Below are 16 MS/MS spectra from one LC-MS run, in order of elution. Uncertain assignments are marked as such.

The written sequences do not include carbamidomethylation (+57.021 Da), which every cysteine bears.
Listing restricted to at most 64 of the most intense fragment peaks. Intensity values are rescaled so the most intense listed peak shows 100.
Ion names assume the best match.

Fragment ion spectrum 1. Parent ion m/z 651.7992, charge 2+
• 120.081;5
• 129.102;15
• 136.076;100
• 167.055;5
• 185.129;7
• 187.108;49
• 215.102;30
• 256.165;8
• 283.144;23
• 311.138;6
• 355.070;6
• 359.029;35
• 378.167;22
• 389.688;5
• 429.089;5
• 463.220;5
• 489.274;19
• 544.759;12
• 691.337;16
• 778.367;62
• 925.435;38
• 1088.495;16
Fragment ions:
- 489.27: y4
- 691.34: y6
- 778.37: y7
- 389.69: y7^2
- 925.44: y8
- 463.22: y8^2
- 1088.50: y9
- 544.76: y9^2
- 215.10: b2
- 378.17: b3
- 129.10: y1-H2O
- 187.11: a2
- 283.14: internal YF-CO
- 311.14: internal YF
- 120.08: imm F
- 136.08: imm Y
Top candidate: DVYFSSDARDK
Conf.: 99%
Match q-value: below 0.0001
Species: Caulobacter vibrioides

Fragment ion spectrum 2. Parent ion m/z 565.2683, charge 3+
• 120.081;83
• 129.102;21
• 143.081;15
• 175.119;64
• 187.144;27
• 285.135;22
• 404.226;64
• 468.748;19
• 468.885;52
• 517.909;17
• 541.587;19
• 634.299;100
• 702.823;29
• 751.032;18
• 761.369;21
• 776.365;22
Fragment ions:
- 175.12: y1
- 404.23: y6^2
- 468.75: y7^2
- 634.30: y10^2
- 702.82: y11^2
- 468.89: y11^3
- 776.37: y12^2
- 517.91: y12^3
- 541.59: y13^3
- 143.08: b2
- 285.14: internal FH
- 120.08: imm F
Top candidate: AAFHSEDEYRLAER
Conf.: 90%
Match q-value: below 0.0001
Species: Caulobacter vibrioides

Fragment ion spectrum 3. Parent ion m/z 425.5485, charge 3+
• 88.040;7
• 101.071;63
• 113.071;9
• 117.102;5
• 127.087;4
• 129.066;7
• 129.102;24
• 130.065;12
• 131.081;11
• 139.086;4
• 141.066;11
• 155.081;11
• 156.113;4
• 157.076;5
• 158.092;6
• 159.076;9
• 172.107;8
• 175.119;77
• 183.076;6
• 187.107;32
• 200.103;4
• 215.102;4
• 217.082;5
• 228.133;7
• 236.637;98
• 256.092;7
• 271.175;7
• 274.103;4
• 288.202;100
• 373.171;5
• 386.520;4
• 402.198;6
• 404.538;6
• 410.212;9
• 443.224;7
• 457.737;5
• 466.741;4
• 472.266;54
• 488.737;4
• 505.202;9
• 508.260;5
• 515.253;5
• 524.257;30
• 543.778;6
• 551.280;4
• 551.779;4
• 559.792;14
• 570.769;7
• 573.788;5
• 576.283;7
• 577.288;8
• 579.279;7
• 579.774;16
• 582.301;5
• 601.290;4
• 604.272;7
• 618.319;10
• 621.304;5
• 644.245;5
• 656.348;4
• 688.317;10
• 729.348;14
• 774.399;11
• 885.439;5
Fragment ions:
- 175.12: y1
- 158.09: b2^2
- 582.30: y6-H2O
- 88.04: imm D
Top candidate: KWWSSGVGDPR
Conf.: 35%

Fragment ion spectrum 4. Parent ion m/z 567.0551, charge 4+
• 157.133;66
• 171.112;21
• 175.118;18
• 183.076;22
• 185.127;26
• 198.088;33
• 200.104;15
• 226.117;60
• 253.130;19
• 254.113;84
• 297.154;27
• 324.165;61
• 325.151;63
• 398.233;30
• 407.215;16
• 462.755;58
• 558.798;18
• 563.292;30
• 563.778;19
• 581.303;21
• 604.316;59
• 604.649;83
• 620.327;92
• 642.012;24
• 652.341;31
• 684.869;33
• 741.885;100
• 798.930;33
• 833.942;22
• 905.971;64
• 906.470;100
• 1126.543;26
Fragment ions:
- 398.23: y6^2
- 462.76: y7^2
- 1126.54: y9
- 563.78: y9^2
- 620.33: y10^2
- 741.89: y12^2
- 833.94: y14^2
- 905.97: y16^2
- 604.32: y16^3
- 642.01: y17^3
- 200.10: b2
- 183.08: b2-NH3
- 253.13: b3-H2O
- 254.11: b3-NH3
- 324.17: b4-H2O
- 325.15: b4-NH3
- 581.30: b7-H2O
- 652.34: b8-H2O
- 157.13: internal AI-CO
- 171.11: internal IG
- 185.13: internal AI
- 604.65: y16^3 M+1
- 906.47: y16^2 M+1
Top candidate: QAAAIGSALDKLSDEHRNQLK
Conf.: 90%
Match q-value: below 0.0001
Species: Caulobacter vibrioides

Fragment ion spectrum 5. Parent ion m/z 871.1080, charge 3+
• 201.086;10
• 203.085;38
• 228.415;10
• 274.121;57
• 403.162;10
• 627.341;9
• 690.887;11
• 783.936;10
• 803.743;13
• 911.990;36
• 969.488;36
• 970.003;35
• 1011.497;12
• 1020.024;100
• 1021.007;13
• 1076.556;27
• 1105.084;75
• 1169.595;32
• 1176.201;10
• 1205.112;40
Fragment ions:
- 690.89: y12^2
- 783.94: y13^2
- 911.99: y16^2
- 969.49: y17^2
- 1020.02: y18^2
- 1076.56: y19^2
- 1105.08: y20^2
- 1169.60: y21^2
- 1205.11: y22^2
- 803.74: y22^3
- 203.09: b2
- 274.12: b3
- 403.16: b4
- 1011.50: y18-NH3^2
- 201.09: internal AE
Top candidate: MAAEGLTDNAAWKAERPGQQTIPR
Conf.: 90%
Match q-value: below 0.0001
Species: Caulobacter vibrioides

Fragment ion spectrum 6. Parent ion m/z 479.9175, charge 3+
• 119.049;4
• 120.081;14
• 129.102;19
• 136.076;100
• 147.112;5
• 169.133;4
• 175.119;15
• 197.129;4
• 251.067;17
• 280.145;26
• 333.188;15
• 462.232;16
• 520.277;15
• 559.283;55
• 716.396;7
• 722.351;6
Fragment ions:
- 175.12: y1
- 333.19: y3
- 462.23: y4
- 559.28: y5
- 280.15: y5^2
- 722.35: y6
- 520.28: b4
- 716.40: b6
- 169.13: internal PV-CO
- 197.13: internal PV
- 136.08: imm Y
Top candidate: DYKIPVYPESAR
Conf.: 99%
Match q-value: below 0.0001
Species: Caulobacter vibrioides

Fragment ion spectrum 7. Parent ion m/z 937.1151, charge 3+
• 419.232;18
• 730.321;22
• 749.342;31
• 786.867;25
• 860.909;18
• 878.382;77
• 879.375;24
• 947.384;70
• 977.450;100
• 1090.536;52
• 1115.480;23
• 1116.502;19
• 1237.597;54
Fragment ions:
- 749.34: y9
- 878.38: y10
- 977.45: y11
- 1090.54: y12
- 1237.60: y13
- 947.38: b8
- 1115.48: b10
- 730.32: b13^2
- 786.87: b14^2
Top candidate: LADCSERDPAKSEIFIVEGDSAGGSAK
Conf.: 90%
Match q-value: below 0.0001
Species: Caulobacter vibrioides

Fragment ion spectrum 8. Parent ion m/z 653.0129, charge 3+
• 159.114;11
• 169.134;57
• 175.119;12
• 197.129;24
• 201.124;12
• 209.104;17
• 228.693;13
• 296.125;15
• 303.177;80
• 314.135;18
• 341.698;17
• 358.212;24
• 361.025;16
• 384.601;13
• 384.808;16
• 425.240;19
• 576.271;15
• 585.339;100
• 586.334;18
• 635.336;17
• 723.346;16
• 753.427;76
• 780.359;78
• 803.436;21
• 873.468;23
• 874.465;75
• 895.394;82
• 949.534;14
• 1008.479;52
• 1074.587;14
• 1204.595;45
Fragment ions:
- 175.12: y1
- 303.18: y2
- 576.27: y5
- 723.35: y6
- 780.36: y7
- 895.39: y8
- 1008.48: y9
- 1204.60: y11
- 585.34: b6
- 341.70: b7^2
- 753.43: b8
- 949.53: b10
- 169.13: internal PV-CO
- 197.13: internal PV
- 201.12: internal SL
- 425.24: internal PVLD
Top candidate: ASLKGQPAPVLDGFTGDQR
Conf.: 90%
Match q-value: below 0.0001
Species: Caulobacter vibrioides

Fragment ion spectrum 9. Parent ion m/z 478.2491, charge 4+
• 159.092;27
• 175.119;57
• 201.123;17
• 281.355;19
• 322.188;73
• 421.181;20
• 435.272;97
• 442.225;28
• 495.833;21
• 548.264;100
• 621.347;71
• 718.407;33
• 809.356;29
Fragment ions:
- 175.12: y1
- 322.19: y2
- 435.27: y3
- 621.35: y4
- 718.41: y5
- 442.23: b8^2
- 548.26: b10^2
- 421.18: internal HAPD
- 159.09: imm W
Top candidate: SAKPYQHAPDPPWIFR
Conf.: 90%
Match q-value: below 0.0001
Species: Caulobacter vibrioides

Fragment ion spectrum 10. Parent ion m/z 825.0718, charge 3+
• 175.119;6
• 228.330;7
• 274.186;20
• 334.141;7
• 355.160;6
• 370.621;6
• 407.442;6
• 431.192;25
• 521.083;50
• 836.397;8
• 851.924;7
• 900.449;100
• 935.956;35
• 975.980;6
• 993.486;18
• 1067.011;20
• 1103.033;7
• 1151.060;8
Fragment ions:
- 175.12: y1
- 274.19: y2
- 851.92: y15^2
- 900.45: y16^2
- 935.96: y17^2
- 993.49: y18^2
- 1067.01: y19^2
- 1151.06: y21^2
- 334.14: internal AFD
- 355.16: internal PGAE
- 431.19: internal PAFD
Top candidate: TAPAFDAPGAETPDAERYPIEVR
Conf.: 90%
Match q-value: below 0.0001
Species: Caulobacter vibrioides

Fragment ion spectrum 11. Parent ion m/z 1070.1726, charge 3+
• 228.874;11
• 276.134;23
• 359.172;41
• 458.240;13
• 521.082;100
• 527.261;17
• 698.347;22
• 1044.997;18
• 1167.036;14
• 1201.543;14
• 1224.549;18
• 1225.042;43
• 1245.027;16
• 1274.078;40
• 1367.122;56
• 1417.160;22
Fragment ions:
- 698.35: y6
- 1045.00: y18^2
- 1167.04: y20^2
- 1224.55: y21^2
- 1274.08: y22^2
- 1367.12: y24^2
- 276.13: b3
- 359.17: b4-H2O
- 458.24: b5-H2O
- 1225.04: y21^2 M+1
Top candidate: FGATVSVVDEDTEEEARYQIVGDHEADVK
Conf.: 90%
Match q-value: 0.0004
Species: Caulobacter vibrioides

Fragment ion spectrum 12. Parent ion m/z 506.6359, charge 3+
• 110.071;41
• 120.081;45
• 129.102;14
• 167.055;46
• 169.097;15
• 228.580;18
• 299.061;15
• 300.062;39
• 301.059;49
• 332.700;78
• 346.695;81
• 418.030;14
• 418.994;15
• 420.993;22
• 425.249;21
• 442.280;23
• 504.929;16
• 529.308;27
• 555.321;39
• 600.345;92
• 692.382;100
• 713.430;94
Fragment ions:
- 442.28: y4
- 529.31: y5
- 600.35: y6
- 713.43: y7
- 555.32: b5
- 692.38: b6
- 346.70: b6^2
- 425.25: y4-NH3
- 110.07: imm H
Top candidate: GLRLDHILASPGLR
Conf.: 90%
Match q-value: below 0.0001
Species: Caulobacter vibrioides

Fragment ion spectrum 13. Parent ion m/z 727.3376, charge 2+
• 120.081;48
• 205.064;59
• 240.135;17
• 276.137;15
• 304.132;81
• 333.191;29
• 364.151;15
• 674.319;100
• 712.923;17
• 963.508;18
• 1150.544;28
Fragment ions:
- 333.19: y2
- 674.32: y5
- 1150.54: y9
- 205.06: b2
- 304.13: b3
- 240.14: b3-CH4SO
- 276.14: a3
- 364.15: internal SEF
- 120.08: imm F
Top candidate: M[+15.9949]GVSEFLPEDWK
Conf.: 90%
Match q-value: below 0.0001
Species: Caulobacter vibrioides

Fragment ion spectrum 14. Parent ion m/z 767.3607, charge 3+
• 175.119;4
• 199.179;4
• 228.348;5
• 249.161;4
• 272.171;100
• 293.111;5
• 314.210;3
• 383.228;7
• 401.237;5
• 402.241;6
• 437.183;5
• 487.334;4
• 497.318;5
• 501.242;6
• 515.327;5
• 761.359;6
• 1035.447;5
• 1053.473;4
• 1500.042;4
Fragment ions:
- 175.12: y1
- 272.17: y2
- 501.24: y5
- 1035.45: y9
- 437.18: b3
- 761.36: b7
- 1053.47: b9
- 249.16: a2
- 293.11: internal YE
Top candidate: LYCPAGVYEVLYNEQGGDPR
Conf.: 90%
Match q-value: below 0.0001
Species: Caulobacter vibrioides

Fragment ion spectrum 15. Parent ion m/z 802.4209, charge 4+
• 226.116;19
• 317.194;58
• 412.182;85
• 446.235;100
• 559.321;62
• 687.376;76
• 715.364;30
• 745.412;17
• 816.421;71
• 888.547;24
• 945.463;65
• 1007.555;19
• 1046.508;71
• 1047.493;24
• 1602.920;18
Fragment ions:
- 317.19: y3
- 446.24: y4
- 559.32: y5
- 687.38: y6
- 816.42: y7
- 945.46: y8
- 1046.51: y9
- 715.36: b6
- 745.41: b13^2
- 1602.92: b14
- 1007.56: b19^2
- 226.12: internal PGA
- 412.18: internal PGAAD
Top candidate: SEEQKLPKEPPILLPGAADFTEEQIEAAR
Conf.: 90%
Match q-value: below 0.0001
Species: Caulobacter vibrioides

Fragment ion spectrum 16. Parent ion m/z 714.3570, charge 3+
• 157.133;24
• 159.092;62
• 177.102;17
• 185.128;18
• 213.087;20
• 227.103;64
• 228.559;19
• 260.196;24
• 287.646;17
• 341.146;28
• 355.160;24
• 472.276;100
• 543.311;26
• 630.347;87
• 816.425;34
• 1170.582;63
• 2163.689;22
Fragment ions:
- 260.20: y2
- 472.28: y4
- 543.31: y5
- 630.35: y6
- 816.43: y7
- 1170.58: y10
- 185.13: b2
- 157.13: a2
- 213.09: internal PD
- 227.10: internal EP
- 341.15: internal PEN
- 355.16: internal PEQ
- 159.09: imm W
Top candidate: ALGFEPENLPEQWSAPDLK
Conf.: 90%
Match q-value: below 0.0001
Species: Caulobacter vibrioides

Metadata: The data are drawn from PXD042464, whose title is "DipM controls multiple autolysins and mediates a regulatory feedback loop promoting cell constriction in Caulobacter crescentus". The sample was sourced from Caulobacter vibrioides. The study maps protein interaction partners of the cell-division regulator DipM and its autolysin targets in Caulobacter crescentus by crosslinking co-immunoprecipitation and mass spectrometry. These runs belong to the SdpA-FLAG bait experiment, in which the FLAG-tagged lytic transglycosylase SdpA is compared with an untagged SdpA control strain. Conditions of this sample: strain: NA1000 derivative; material: cells; extract: anti-FLAG co-immunoprecipitation after formaldehyde crosslinking. Enzyme used for proteolysis: trypsin. Peptides were fragmented with HCD and the spectra were recorded on Q Exactive Plus.